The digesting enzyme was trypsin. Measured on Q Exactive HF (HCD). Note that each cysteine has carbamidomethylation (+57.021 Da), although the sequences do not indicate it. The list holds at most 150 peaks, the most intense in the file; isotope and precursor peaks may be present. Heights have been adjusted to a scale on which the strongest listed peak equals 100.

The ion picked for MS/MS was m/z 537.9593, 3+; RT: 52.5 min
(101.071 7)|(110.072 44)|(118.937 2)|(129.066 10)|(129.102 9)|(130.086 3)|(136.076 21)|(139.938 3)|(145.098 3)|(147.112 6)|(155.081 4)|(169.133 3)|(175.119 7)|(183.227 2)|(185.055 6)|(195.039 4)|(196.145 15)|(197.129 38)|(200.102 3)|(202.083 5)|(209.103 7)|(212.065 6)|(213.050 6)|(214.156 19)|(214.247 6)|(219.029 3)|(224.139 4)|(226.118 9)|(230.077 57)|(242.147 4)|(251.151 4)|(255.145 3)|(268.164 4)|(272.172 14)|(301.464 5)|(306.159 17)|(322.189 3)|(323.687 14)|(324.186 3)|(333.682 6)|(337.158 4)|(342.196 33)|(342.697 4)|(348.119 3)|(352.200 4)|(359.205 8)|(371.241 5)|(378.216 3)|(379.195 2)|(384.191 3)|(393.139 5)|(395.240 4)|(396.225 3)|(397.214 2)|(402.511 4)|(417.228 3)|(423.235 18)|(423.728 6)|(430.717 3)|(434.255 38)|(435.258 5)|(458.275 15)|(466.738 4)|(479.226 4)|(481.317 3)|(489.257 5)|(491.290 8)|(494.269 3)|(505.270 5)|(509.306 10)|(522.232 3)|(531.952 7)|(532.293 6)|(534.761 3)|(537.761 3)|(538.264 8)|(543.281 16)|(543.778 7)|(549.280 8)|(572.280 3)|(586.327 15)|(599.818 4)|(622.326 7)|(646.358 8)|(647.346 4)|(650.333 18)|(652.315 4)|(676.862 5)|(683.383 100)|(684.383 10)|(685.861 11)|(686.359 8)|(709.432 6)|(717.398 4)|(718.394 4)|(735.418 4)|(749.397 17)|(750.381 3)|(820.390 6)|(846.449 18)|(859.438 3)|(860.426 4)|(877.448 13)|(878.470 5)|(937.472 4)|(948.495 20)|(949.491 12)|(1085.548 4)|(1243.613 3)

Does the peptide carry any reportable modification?
Negative.

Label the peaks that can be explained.
147.112 (y1+ +K), 434.255 (y3+ +MR), 549.280 (y4+ +D), 650.333 (y5+ +T), 749.397 (y6+ +V), 877.448 (y7+ +Q), 948.495 (y8+ +A), 1085.548 (y9+ +H), 543.281 (y9++), 599.818 (y10++ +L), 685.861 (y12++ +AT), 242.147 (b2+ +QI), 735.418 (b7+), 129.102 (y1-H2O+), 130.086 (y1-NH3+), 417.228 (y3-NH3+), 859.438 (y7-H2O+), 860.426 (y7-NH3+), 430.717 (y7-NH3++), 534.761 (y9-NH3++), 676.862 (y12-H2O++), 224.139 (b2-H2O+), 396.225 (b4-H2O+), 397.214 (b4-NH3+), 509.306 (b5-H2O+), 646.358 (b6-H2O+), 647.346 (b6-NH3+), 323.687 (b6-H2O++), 717.398 (b7-H2O+), 718.394 (b7-NH3+), 359.205 (b7-H2O++), 846.449 (b8-NH3+), 423.235 (b8-H2O++), 423.728 (b8-NH3++), 101.071 (a1+), 214.156 (a2+), 531.952 (p-H2O+++), 322.189 (internal-LHA), 348.119 (internal-TDM), 352.200 (internal-TLH), 110.072 (immonium H), 324.186 (b6-H2O++ iso1), 435.258 (y3+ iso1), 543.778 (y9++ iso1), 686.359 (y12++ iso1), 949.491 (y8+ iso1)

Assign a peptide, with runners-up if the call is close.
* QIATLHAQVTDMRK (99%)
Probably co-isolated: DNYPQSVPR, 2+, precursor 538.26. Ions: 175.119 (y1+), 230.077 (b2+), 272.172 (y2+), 371.241 (y3+), 393.139 (b3+), 586.327 (y5+), 683.383 (y6+)